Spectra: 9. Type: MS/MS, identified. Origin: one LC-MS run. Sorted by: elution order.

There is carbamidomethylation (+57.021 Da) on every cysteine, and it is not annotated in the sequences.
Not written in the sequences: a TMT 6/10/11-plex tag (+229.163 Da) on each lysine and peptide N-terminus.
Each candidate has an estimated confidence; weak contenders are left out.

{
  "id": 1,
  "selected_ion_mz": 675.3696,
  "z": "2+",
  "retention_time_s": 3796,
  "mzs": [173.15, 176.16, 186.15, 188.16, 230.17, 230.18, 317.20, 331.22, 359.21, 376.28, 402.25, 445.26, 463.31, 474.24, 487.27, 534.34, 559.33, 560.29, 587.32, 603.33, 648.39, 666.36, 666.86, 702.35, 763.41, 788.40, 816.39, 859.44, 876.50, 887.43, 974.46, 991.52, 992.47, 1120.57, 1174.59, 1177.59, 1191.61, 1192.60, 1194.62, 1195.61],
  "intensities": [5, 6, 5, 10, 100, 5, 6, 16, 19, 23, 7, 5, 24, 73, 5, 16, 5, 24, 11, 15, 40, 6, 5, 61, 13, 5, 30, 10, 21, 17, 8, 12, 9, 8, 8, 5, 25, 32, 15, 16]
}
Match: EDLDNASK
Match probability: 99%
Interpreted peaks: 376.28 y1; 463.31 y2; 534.34 y3; 648.39 y4; 763.41 y5; 876.50 y6; 991.52 y7; 359.21 b1; 474.24 b2; 587.32 b3; 702.35 b4; 816.39 b5; 887.43 b6; 974.46 b7; 331.22 a1; 559.33 a3; 788.40 a5; 859.44 a6; 666.36 p-H2O²⁺; 666.86 p-NH3²⁺; 230.17 intact tag

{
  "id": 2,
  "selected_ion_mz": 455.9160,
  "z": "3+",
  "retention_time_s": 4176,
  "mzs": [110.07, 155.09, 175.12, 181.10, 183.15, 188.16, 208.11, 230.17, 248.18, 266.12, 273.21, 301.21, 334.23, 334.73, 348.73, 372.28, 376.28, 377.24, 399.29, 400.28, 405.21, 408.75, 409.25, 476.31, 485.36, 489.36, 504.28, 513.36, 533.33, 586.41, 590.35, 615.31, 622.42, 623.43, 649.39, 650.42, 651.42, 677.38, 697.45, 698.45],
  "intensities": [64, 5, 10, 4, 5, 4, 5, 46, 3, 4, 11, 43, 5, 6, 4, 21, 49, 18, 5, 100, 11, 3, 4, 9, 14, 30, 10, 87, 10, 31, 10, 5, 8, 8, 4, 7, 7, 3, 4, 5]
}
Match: FVGGSGQVTER
Match probability: 90%
Interpreted peaks: 175.12 y1; 405.21 y3; 504.28 y4; 377.24 b1; 476.31 b2; 533.33 b3; 590.35 b4; 677.38 b5; 615.31 y5-NH3; 649.39 a5; 230.17 intact tag

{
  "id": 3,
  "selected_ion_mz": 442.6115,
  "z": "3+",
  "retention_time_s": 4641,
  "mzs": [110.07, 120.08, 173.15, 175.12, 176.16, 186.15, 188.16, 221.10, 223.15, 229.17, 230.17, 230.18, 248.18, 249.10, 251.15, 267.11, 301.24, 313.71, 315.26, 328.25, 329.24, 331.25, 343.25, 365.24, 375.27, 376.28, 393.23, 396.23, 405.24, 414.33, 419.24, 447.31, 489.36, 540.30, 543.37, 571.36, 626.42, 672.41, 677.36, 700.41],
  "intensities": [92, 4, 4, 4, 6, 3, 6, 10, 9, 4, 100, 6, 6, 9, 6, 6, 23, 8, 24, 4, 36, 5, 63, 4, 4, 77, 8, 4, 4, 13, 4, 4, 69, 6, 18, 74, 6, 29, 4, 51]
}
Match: LVEEHLK
Match probability: 95%
Interpreted peaks: 376.28 y1; 489.36 y2; 626.42 y3; 313.71 y3²⁺; 343.25 b1; 571.36 b3; 700.41 b4; 419.24 b5²⁺; 315.26 a1; 414.33 a2; 543.37 a3; 672.41 a4; 223.15 int. HL-CO; 249.10 int. EH-H2O; 251.15 int. HL; 267.11 int. EH; 110.07 immonium H; 230.17 intact tag

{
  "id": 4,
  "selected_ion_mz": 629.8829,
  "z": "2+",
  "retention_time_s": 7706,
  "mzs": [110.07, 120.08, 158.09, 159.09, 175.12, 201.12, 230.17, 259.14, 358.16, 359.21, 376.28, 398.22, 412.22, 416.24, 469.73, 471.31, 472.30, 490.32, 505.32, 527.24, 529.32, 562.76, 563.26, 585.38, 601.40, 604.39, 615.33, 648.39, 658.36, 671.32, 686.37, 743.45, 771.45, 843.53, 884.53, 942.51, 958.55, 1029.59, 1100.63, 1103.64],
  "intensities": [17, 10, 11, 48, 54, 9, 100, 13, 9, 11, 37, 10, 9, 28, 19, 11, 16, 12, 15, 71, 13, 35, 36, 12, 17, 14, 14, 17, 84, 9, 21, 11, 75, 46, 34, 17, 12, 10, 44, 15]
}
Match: ADLELLVTR
Match probability: 99%
Interpreted peaks: 175.12 y1; 601.40 y5; 843.53 y7; 958.55 y8; 416.24 b2; 529.32 b3; 658.36 b4; 771.45 b5; 884.53 b6; 158.09 y1-NH3; 259.14 y2-NH3; 398.22 b2-H2O; 743.45 a5; 358.16 int. DLE; 230.17 intact tag

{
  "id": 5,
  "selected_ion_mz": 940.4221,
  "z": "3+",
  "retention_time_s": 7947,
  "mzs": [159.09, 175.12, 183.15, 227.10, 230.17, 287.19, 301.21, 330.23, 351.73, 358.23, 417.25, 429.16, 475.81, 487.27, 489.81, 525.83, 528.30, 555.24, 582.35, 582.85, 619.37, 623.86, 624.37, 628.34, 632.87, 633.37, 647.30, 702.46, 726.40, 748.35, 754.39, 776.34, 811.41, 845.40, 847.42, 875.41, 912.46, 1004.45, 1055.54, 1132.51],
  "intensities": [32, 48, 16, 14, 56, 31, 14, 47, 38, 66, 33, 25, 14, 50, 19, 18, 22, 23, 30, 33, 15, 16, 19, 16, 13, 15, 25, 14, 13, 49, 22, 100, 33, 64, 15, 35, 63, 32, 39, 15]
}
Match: AADCEVEQWDSDEPIPSEDLER
Match probability: 99%
Interpreted peaks: 175.12 y1; 417.25 y3; 748.35 y6; 845.40 y7; 1055.54 y9; 301.21 b1; 487.27 b3; 647.30 b4; 776.34 b5; 875.41 b6; 1004.45 b7; 1132.51 b8; 847.42 a6; 227.10 int. EP; 429.16 int. SDEP; 159.09 immonium W; 230.17 intact tag

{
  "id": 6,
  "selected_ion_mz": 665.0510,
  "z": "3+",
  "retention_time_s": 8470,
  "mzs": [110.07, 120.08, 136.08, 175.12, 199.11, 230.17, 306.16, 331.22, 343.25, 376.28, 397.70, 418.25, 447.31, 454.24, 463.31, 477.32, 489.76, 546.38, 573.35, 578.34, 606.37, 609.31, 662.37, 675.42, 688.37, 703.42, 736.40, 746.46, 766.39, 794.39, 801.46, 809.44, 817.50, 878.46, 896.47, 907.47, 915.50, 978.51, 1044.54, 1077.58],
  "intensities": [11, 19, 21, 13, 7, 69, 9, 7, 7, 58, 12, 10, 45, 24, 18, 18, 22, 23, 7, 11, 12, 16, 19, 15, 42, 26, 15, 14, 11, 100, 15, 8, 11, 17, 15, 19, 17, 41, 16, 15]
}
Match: SYEGQIAVVAAEVAK
Match probability: 99%
Interpreted peaks: 376.28 y1; 447.31 y2; 546.38 y3; 675.42 y4; 746.46 y5; 817.50 y6; 609.31 b3; 794.39 b5; 907.47 b6; 978.51 b7; 1077.58 b8; 766.39 a5; 136.08 immonium Y; 230.17 intact tag
Looks chimeric with: TSPFFSVYVSADSK [z=3] - 418.25 b2; 463.31 y2; 578.34 y3; 662.37 b4; 736.40 y5; 809.44 b5; 896.47 b6

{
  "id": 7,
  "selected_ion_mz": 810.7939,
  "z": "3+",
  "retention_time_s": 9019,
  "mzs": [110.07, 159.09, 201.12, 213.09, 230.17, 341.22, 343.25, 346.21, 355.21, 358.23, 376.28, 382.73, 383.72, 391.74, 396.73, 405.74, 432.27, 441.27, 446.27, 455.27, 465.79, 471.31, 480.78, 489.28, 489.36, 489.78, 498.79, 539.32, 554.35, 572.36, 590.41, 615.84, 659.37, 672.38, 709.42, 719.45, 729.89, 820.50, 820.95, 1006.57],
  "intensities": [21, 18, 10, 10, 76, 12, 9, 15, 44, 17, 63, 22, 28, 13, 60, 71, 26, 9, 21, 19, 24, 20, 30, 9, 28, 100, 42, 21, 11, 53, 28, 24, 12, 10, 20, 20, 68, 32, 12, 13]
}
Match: QITHTVSVLSEWTETLK
Match probability: 99%
Interpreted peaks: 376.28 y1; 489.36 y2; 590.41 y3; 719.45 y4; 820.50 y5; 1006.57 y6; 358.23 b1; 471.31 b2; 572.36 b3; 709.42 b4; 355.21 b4²⁺; 405.74 b5²⁺; 455.27 b6²⁺; 498.79 b7²⁺; 659.37 y9-H2O²⁺; 554.35 b3-H2O; 346.21 b4-H2O²⁺; 396.73 b5-H2O²⁺; 446.27 b6-H2O²⁺; 489.78 b7-H2O²⁺; 539.32 b8-H2O²⁺; 201.12 int. TV; 110.07 immonium H; 159.09 immonium W; 230.17 intact tag

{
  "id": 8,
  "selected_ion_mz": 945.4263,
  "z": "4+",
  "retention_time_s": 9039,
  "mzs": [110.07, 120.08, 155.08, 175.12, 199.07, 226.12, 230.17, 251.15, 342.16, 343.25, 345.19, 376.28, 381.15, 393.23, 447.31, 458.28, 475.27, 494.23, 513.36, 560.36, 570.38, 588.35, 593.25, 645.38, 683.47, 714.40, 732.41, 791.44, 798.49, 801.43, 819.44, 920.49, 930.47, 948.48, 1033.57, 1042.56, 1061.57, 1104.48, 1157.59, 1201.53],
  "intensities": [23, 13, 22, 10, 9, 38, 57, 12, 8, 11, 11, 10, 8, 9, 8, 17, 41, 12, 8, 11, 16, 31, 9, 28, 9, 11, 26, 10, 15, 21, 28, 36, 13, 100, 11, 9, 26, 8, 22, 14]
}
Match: LGLGIDEDDPTADDSSAAVTEEM(+15.99)PPLEGDDDTSR
Match probability: 90%
Interpreted peaks: 175.12 y1; 593.25 y5; 1104.48 y10; 1201.53 y11; 343.25 b1; 513.36 b3; 570.38 b4; 683.47 b5; 798.49 b6; 1042.56 b8; 1157.59 b9; 230.17 intact tag

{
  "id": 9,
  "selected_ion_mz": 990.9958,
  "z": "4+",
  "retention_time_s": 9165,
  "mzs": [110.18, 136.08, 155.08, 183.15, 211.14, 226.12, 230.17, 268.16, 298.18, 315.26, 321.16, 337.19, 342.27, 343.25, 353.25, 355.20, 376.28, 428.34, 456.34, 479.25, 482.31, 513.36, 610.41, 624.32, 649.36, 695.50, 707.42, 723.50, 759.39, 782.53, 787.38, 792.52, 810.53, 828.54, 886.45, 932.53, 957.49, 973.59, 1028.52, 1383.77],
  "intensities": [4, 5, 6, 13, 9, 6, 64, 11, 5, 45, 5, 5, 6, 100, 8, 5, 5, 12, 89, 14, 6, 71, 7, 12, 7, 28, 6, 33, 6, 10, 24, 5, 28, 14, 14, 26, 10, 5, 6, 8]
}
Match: GSYSYVAAGSSGNDYDLMAQPITPGPSIPGAPQPIPR
Match probability: 90%
Interpreted peaks: 482.31 y4; 707.42 y6; 932.53 y9; 1383.77 y14; 624.32 b4; 787.38 b5; 886.45 b6; 957.49 b7; 1028.52 b8; 759.39 a5; 136.08 immonium Y; 230.17 intact tag

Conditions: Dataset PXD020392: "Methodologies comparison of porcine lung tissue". Organism of origin: Sus scrofa domesticus. Sample conditions: material: lung tissue; tmt mix: control and hydrogen sulfide inhalation lung samples; fraction: fraction 4. Proteolytic enzyme: trypsin. MS instrument: Orbitrap Fusion Lumos | fragmentation: HCD.